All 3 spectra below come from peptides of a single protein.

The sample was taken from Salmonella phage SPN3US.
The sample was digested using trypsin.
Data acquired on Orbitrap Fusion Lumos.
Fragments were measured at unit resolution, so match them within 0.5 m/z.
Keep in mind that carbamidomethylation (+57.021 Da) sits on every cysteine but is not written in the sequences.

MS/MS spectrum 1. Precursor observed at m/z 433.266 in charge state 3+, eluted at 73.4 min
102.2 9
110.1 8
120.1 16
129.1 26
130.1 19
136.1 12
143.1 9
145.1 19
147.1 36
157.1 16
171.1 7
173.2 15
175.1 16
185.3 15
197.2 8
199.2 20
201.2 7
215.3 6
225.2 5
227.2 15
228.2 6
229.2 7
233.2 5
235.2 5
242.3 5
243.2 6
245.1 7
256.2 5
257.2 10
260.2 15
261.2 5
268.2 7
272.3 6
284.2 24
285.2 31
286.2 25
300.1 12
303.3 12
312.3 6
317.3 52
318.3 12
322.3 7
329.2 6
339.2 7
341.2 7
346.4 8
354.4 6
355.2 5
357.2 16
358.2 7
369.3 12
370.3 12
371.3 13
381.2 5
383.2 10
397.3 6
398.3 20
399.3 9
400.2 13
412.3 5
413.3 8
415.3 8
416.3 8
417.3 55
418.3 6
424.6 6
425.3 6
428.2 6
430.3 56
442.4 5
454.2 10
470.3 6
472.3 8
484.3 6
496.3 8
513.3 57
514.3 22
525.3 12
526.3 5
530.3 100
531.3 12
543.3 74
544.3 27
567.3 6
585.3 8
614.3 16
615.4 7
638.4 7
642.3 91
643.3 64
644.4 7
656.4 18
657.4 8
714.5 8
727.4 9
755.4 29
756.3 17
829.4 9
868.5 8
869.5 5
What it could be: {"RQLDEILLGLK": "very high, 99%"}
Annotation: 147.1: y1+, 260.2: y2+, 317.3: y3+, 430.3: y4+, 543.3: y5+, 272.3: y5++, 656.4: y6+, 285.2: b2+, 143.1: b2++, 398.3: b3+, 513.3: b4+, 642.3: b5+, 755.4: b6+, 868.5: b7+, 243.2: y2-NH3+, 412.3: y4-H2O+, 413.3: y4-NH3+, 381.2: b3-NH3+, 496.3: b4-NH3+, 369.3: b6-H2O++, 370.3: a3+, 129.1: a1+ or y1-H2O+, 257.2: b4++ or a2+, 514.3: b4+ 13C, 544.3: y5+ 13C, 657.4: y6+ 13C, 756.3: b6+ 13C, 869.5: b7+ 13C

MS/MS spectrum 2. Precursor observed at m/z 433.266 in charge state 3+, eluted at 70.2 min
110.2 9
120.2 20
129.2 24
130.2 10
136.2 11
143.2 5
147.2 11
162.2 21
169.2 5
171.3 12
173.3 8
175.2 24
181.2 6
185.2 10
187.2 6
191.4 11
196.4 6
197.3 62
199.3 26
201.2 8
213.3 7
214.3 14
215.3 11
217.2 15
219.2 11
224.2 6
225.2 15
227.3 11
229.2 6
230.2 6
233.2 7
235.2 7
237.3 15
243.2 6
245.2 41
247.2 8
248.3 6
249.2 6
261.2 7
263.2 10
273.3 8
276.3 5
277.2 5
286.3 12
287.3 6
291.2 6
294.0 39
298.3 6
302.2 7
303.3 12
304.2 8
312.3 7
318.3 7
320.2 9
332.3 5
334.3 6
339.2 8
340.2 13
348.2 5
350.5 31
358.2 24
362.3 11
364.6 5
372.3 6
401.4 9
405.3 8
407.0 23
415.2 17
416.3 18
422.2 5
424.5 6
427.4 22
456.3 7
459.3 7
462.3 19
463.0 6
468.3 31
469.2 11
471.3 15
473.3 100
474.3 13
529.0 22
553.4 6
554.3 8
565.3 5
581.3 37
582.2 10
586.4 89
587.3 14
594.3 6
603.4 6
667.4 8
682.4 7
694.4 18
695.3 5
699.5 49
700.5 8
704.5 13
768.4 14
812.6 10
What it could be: {"QLDEILLGLKR": "very high, 99%"}
Annotation: 175.2: y1+, 303.3: y2+, 416.3: y3+, 473.3: y4+, 237.3: y4++, 586.4: y5+, 294.0: y5++, 699.5: y6+, 350.5: y6++, 812.6: y7+, 407.0: y7++, 471.3: y8++, 529.0: y9++, 286.3: y2-NH3+, 456.3: y4-NH3+, 224.2: b2-H2O+, 339.2: b3-H2O+, 468.3: b4-H2O+, 581.3: b5-H2O+, 694.4: b6-H2O+, 427.4: precursor-H2O+++, 474.3: y4+ 13C, 582.2: b5-H2O+ 13C, 587.3: y5+ 13C, 695.3: b6-H2O+ 13C, 700.5: y6+ 13C

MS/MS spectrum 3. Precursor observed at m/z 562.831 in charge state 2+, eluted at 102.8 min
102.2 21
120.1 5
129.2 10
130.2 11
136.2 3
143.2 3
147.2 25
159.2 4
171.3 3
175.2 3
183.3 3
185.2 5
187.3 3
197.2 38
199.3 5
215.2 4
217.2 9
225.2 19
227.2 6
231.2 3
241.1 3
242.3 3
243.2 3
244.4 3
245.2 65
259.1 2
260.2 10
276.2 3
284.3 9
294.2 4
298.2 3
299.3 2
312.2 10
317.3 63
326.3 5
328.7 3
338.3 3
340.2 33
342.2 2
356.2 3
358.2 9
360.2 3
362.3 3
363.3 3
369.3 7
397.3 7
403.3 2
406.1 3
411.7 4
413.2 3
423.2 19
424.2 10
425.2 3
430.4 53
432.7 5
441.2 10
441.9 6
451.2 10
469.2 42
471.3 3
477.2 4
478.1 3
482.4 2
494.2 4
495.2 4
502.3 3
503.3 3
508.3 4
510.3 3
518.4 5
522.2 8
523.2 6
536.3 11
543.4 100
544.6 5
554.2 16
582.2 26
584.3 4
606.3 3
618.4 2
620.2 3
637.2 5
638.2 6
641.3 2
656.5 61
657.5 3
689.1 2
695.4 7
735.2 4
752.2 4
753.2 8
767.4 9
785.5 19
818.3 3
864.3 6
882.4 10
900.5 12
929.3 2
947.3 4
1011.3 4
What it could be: {"[-17.0265]-QLDEILLGLK": "very high, 99%"}
Annotation: 147.2: y1+, 260.2: y2+, 317.3: y3+, 430.4: y4+, 543.4: y5+, 656.5: y6+, 785.5: y7+, 900.5: y8+, 225.2: b2+, 340.2: b3+, 469.2: b4+, 582.2: b5+, 695.4: b6+, 129.2: y1-H2O+, 130.2: y1-NH3+, 243.2: y2-NH3+, 767.4: y7-H2O+, 451.2: b4-H2O+, 197.2: a2+, 312.2: a3+, 441.2: a4+, 544.6: y5+ 13C, 657.5: y6+ 13C

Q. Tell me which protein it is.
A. Uncharacterized protein (SPN3US_0212, G5DEV5).

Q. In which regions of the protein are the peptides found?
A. RQLDEILLGLK (14-24), QLDEILLGLK (15-24), QLDEILLGLKR (15-25).

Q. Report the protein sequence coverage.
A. Covered: 12 of 179 residues = 7%.